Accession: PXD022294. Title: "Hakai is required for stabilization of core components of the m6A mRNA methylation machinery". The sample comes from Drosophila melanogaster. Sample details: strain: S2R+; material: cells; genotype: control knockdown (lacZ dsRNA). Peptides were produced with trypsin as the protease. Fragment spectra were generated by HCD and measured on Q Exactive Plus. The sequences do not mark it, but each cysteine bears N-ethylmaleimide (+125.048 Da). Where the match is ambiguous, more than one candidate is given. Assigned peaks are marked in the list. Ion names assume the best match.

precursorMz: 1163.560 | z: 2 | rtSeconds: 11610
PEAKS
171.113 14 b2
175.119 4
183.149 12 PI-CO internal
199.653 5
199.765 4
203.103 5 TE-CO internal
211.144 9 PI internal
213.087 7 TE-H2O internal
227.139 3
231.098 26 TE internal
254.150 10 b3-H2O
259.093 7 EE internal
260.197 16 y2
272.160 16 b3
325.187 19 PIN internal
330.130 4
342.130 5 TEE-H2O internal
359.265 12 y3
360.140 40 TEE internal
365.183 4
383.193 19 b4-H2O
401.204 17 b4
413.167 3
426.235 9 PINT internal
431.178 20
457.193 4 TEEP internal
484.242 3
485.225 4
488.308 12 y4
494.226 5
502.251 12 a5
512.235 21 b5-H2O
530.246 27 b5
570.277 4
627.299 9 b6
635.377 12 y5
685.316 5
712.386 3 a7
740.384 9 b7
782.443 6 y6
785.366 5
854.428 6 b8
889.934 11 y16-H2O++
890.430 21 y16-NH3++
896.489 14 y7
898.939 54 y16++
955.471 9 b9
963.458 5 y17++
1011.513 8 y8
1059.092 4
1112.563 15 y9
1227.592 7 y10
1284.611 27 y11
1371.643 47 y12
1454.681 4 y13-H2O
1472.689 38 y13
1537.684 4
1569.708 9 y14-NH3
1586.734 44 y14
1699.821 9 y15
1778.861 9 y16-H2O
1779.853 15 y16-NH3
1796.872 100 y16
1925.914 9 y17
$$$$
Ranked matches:
* AVTEEPINTSGDTDNFFEVLK: confident
Intensity explained: 91%
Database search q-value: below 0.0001
Species: Drosophila melanogaster
Observed mass: 2325.105 Da
Order taken from the database: A1-V2, L20-K21